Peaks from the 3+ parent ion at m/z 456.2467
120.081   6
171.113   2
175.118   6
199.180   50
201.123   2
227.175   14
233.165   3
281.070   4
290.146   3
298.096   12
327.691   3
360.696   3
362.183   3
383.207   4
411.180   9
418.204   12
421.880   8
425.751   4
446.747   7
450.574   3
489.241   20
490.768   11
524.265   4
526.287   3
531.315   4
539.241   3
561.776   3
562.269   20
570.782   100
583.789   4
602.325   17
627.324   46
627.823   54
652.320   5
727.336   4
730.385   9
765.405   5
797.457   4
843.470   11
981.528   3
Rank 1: LLC[+57.0215]HLQLAQDR (confident, 99%)
Chemical formula: C58H99N19O17S
Calculated monoisotopic mass: 1365.7187 Da
Error: -0.3 ppm
Share of listed intensity explained: 85%
Backbone bonds with an ion: 10 of 10
Neutral mass: 1365.718 Da
Residues the ladder does not order: none
Assignments: [(175.118, "y1"), (199.180, "a2"), (227.175, "b2"), (290.146, "y2"), (298.096, "int. C[+57.0215]H"), (383.207, "b6(2+)"), (411.180, "int. LC[+57.0215]H"), (418.204, "y3"), (450.574, "prec-17(3+)"), (489.241, "y4"), (490.768, "y8(2+)"), (524.265, "b4"), (539.241, "int. C[+57.0215]HLQ"), (561.776, "y9-18(2+)"), (562.269, "y9-17(2+)"), (570.782, "y9(2+)"), (602.325, "y5"), (627.324, "y10(2+)"), (627.823, "y10(2+) M+1"), (730.385, "y6"), (765.405, "b6"), (843.470, "y7")]

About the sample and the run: Recorded for this sample: run type: standard. Precursors were fragmented using HCD. No biological sample was used; the peptides were synthesised.